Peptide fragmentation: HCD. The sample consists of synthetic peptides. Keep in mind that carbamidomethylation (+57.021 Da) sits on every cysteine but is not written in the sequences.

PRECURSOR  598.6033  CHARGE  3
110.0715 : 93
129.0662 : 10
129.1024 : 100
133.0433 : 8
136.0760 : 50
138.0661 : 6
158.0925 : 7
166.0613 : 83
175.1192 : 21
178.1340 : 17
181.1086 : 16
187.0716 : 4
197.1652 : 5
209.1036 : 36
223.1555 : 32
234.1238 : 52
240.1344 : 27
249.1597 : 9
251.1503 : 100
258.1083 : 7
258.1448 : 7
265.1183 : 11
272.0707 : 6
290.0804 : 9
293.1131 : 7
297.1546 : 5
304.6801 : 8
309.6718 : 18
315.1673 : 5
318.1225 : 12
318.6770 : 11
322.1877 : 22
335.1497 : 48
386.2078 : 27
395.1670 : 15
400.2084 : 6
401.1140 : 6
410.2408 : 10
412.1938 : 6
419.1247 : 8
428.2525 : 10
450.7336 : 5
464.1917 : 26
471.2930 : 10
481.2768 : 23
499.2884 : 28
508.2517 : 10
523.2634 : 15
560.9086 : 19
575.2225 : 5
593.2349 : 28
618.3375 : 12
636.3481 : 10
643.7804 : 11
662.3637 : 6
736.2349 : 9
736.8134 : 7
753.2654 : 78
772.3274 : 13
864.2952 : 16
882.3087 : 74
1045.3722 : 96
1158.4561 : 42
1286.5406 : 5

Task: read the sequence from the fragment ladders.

The precursor at m/z 598.6033 with charge 3+ has a neutral mass of 1792.788 Da.

For the y series, read from the C-terminus and start from water plus a proton (19.018):
y1 175.1192: +156.1014 = R
y2 335.1497: +160.0305 = C(+57.02)
y3 464.1917: +129.0420 = E
y4 593.2349: +129.0432 = E
y5 753.2654: +160.0305 = C(+57.02)
y6 882.3087: +129.0433 = E
y7 1045.3722: +163.0635 = Y
y8 1158.4561: +113.0839 = L/I
y9 1286.5406: +128.0845 = K
Remainder from the last y ion to MH+: 507.25 = an unread stretch

Beginning at a proton (1.007), read the b ions from the N-terminus:
b2 251.1503: +250.1430 = a gap consistent with H + L/I
b3 322.1877: +71.0374 = A
b? 508.2517: +186.0640 = a gap consistent with W, or A + D, or E + G
b? 636.3481: +128.0964 = K

Combined: [250.1430 Da]A[186.0640 Da]KLYECEECR. These steps give only the mass of each gap. I and L are not distinguished.

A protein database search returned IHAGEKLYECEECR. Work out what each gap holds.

- IH: calculated 250.143, observed 250.1430
- GE: calculated 186.064, observed 186.0640
The whole peptide comes to 1792.787 Da, against 1792.788 measured.

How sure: 0.99
What each peak is:
y1	175.1192
y2	335.1497
y3	464.1917
y4	593.2349
y5	753.2654
y6	882.3087
y7	1045.3722
y8	1158.4561
y9	1286.5406
y9^2+	643.7804
y11^2+	736.8134
y12^2+	772.3274
y13^3+	560.9086
b2	251.1503
b3	322.1877
b5	508.2517
b6	636.3481
b6^2+	318.6770
y1-17	158.0925
y2-17	318.1225
y4-18	575.2225
y5-17	736.2349
y6-18	864.2952
b6-18	618.3375
b6-18^2+	309.6718
a2	223.1555
int AG	129.0662
int HA-28	181.1086
int GE	187.0716
int HA	209.1036
int EK-18	240.1344
int AGE	258.1083
int EK	258.1448
int YE-28	265.1183
int EC-18	272.0707
int EC	290.0804
int YE	293.1131
int GEK-18	297.1546
int GEK	315.1673
int HAGE	395.1670
int ECE-18	401.1140
int ECE	419.1247
int GEKL	428.2525
imm(H)	110.0715
imm(C(cam))	133.0433
imm(Y)	136.0760